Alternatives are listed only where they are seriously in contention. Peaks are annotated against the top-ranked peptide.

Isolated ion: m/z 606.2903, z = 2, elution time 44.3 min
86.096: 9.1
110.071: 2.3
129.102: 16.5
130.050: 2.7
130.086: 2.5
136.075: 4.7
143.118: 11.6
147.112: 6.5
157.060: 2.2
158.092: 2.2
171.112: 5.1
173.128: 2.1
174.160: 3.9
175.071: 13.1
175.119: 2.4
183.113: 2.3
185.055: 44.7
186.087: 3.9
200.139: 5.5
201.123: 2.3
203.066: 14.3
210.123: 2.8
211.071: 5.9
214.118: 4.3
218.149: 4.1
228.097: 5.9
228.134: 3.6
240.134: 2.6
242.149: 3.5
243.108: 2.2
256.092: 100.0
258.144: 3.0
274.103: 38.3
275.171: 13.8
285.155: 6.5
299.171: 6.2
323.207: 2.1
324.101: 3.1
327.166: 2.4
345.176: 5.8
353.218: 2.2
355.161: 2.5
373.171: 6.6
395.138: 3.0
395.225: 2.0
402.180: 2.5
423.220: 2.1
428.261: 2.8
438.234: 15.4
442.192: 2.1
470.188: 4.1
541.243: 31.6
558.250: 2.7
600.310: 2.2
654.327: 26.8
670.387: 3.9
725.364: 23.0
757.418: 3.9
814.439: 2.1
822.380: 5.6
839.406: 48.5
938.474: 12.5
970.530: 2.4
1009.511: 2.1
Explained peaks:
m/z 147.112: y1 +K
m/z 218.149: y2 +A
m/z 275.171: y3 +G
m/z 438.234: y4 +Y
m/z 541.243: y5 +C
m/z 654.327: y6 +I
m/z 725.364: y7 +A
m/z 839.406: y8 +N
m/z 938.474: y9 +V
m/z 1009.511: y10 +A
m/z 203.066: b2 +DS
m/z 274.103: b3 +A
m/z 373.171: b4 +V
m/z 558.250: b6 +NA
m/z 129.102: y1-H2O
m/z 130.086: y1-NH3
m/z 200.139: y2-H2O
m/z 201.123: y2-NH3
m/z 258.144: y3-NH3
m/z 822.380: y8-NH3
m/z 185.055: b2-H2O
m/z 256.092: b3-H2O
m/z 355.161: b4-H2O
m/z 470.188: b5-NH3
m/z 175.071: a2
m/z 345.176: a4
m/z 143.118: int(AV-CO)
m/z 158.092: int(NA-CO)
m/z 171.112: int(AV)
m/z 186.087: int(NA)
m/z 214.118: int(VN)
m/z 285.155: int(AVN)
m/z 299.171: int(NAI)
m/z 324.101: int(CYG)
m/z 395.138: int(CYGA)
m/z 402.180: int(NAIC)
m/z 86.096: immonium L/I
m/z 136.075: immonium Y
First choice: DSAVNAICYGAK
Match probability: 0.99
Mods: none | Calculated monoisotopic mass: 1210.5652 Da | Precursor mass error: +0.7 ppm | Intensity explained: 87% | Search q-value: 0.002

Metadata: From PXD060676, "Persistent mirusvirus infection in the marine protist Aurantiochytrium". Sample details: organism: Aurantiochytrium limacinum; strain: ATCC MYA-1381. Proteins were proteolysed with trypsin. Spectra were acquired by HCD fragmentation; the instrument was Orbitrap Fusion Lumos.